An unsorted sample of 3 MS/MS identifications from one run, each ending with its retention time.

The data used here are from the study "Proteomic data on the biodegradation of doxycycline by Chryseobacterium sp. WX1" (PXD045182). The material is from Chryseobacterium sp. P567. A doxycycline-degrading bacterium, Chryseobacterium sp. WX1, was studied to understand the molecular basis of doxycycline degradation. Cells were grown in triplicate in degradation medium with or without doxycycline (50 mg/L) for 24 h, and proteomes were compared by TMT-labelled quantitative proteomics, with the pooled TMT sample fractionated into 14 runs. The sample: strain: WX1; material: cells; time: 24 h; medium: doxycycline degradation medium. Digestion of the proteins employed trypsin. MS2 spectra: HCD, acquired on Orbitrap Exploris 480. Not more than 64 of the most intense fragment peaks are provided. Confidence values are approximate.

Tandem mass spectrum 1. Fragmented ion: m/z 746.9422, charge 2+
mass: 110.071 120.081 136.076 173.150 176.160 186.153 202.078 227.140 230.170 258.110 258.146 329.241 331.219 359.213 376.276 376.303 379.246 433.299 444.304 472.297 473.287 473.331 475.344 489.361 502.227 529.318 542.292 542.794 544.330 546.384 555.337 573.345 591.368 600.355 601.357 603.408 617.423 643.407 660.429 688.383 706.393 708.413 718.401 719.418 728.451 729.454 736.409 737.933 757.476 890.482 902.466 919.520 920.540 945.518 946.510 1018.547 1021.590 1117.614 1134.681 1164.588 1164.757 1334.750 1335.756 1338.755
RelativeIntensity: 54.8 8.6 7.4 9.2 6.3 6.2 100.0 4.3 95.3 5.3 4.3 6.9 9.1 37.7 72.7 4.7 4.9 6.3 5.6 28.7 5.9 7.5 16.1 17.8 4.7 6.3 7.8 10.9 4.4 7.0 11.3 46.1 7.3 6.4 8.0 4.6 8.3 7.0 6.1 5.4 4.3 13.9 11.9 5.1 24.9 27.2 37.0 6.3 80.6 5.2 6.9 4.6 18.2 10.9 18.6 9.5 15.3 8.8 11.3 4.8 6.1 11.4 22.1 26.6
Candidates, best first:
1) [TMT6plex]-ELTYPGQVK[TMT6plex], 0.99
Identified fragments:
mz,ion
136.08,imm Y
230.17,tag ion
331.22,a1
359.21,b1
376.28,y1
379.25,y5²⁺
444.30,a2
472.30,b2
475.34,y2
555.34,b3-H2O
573.35,b3
603.41,y3
643.41,y4-NH3
660.43,y4
708.41,a4
718.40,b4-H2O
736.41,b4
737.93,precursor-H2O²⁺
757.48,y5
890.48,b6
920.54,y6
1018.55,b7
1021.59,y7
1117.61,b8
1134.68,y8
tR = 28.2 min

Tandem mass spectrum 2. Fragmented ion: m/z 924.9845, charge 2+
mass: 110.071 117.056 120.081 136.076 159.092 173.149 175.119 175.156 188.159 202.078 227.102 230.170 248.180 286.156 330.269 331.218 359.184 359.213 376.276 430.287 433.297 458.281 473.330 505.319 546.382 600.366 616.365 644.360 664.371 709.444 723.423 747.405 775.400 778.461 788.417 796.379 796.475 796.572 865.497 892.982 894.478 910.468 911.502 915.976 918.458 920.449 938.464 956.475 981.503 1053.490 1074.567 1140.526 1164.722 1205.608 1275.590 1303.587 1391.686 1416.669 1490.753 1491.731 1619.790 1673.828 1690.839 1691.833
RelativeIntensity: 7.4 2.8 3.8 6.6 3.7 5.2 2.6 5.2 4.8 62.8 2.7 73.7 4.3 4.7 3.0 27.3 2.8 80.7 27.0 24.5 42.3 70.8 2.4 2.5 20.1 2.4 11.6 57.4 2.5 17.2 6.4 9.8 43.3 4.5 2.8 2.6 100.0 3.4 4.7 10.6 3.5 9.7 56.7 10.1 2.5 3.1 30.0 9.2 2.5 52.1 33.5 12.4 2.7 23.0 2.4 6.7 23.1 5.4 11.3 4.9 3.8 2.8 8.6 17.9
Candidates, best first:
1) [TMT6plex]-EVWMYN[Deamidated]SYLGK[TMT6plex], 0.99
Identified fragments:
mz,ion
136.08,imm Y
159.09,imm W
230.17,tag ion
286.16,VW internal
331.22,a1
359.21,b1
376.28,y1
430.29,a2
433.30,y2
458.28,b2
546.38,y3
616.37,a3
644.36,b3
709.44,y4
747.41,a4
775.40,b4
778.46,y5-H2O
796.48,y5
894.48,y6-NH3
910.47,a5
911.50,y6
915.98,precursor-H2O²⁺
920.45,b5-H2O
938.46,b5
1053.49,b6
1074.57,y7
1140.53,b7
1205.61,y8
1275.59,a8
1303.59,b8
1391.69,y9
1416.67,b9
1490.75,y10
tR = 37.7 min

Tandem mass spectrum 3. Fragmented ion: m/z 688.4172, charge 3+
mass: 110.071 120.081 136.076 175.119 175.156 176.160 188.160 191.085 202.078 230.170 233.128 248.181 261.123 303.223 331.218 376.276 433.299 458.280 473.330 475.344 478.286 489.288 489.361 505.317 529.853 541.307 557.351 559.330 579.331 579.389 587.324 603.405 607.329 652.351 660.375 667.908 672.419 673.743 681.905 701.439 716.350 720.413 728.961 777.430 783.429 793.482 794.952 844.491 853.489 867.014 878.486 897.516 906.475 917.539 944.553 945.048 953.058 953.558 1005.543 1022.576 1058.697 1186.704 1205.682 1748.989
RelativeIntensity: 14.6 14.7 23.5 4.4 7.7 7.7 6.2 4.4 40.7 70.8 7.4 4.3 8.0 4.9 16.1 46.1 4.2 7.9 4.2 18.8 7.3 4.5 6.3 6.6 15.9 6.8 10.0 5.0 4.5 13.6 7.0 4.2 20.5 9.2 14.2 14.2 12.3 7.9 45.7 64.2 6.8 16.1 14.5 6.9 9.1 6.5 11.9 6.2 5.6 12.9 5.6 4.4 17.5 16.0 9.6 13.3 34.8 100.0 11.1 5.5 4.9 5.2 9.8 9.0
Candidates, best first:
1) [TMT6plex]-TFEIGEVK[TMT6plex]PEVK[TMT6plex], 0.99
Identified fragments:
mz,ion
120.08,imm F
230.17,tag ion
303.22,a1
331.22,b1
376.28,y1
475.34,y2
478.29,b2
529.85,y5²⁺
579.33,a3
579.39,y6²⁺
607.33,b3
672.42,y8²⁺
681.91,b8²⁺
701.44,y4
720.41,b4
728.96,y9²⁺
777.43,b5
793.48,y10²⁺
794.95,b10²⁺
844.49,b11²⁺
867.01,y11²⁺
878.49,a6
906.48,b6
1005.54,b7
1058.70,y5
tR = 34.1 min